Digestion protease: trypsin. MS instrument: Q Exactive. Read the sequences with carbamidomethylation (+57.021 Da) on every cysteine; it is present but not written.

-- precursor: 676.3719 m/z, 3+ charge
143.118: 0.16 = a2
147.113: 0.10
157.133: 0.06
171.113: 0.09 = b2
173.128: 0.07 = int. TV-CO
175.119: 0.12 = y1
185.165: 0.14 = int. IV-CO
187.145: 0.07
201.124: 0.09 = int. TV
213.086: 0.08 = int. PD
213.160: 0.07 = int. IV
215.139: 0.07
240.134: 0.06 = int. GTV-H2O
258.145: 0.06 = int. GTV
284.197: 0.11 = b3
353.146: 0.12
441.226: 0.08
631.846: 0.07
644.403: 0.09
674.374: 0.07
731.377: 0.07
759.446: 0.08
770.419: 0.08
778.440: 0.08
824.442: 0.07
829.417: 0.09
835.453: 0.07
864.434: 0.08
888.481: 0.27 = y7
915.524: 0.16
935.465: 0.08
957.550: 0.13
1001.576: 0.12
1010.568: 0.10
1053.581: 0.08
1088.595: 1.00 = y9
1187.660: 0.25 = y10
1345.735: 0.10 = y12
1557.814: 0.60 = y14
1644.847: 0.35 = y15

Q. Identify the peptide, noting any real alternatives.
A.
1. GIIVSPDGTVSIEDEVIKR (almost certain)

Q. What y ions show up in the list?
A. y1, y7, y9, y10, y12, y14 and y15.

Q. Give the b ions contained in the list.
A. b2 and b3.

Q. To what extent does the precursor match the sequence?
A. A theoretical m/z of 676.3722 puts the error at -0.4 ppm.